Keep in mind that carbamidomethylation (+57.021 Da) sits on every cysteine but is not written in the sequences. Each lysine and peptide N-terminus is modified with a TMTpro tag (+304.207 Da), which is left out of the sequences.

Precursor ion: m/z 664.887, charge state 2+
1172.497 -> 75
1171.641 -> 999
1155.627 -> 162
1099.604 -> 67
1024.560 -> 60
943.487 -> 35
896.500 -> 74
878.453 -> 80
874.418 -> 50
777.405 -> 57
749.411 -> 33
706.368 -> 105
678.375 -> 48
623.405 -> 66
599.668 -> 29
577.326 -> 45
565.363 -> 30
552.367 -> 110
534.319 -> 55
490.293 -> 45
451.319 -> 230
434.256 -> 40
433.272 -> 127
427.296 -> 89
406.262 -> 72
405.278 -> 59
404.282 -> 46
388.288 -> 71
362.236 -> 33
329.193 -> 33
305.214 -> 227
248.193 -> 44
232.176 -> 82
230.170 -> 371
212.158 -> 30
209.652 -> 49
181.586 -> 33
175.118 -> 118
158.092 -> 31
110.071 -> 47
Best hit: QGSEATK (prob. 0.99)
Chemical formula: C44[13C]14H99N11[15N]4O19 | Calculated monoisotopic mass: 1327.7593 Da | Intensity explained: 32% | From protein: E3 ubiquitin-protein ligase UHRF2 (Uhrf2, Q7TMI3) | Species: Mus musculus | Observed mass: 1327.759 Da
Fragment matches: 305.21 cleaved tag | 405.28 a1 | 433.27 b1 | 451.32 y1 | 490.29 b2 | 552.37 y2 | 577.33 b3 | 623.41 y3 | 678.38 a4 | 706.37 b4 | 749.41 a5 | 777.41 b5 | 878.45 b6 | 896.50 y6

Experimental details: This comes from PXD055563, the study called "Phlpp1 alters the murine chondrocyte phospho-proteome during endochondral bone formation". organism=Mus musculus. The sample: material: chondrocytes; extract: total protein (unenriched); fraction: 12. Digested with trypsin. Run on Orbitrap Fusion Lumos.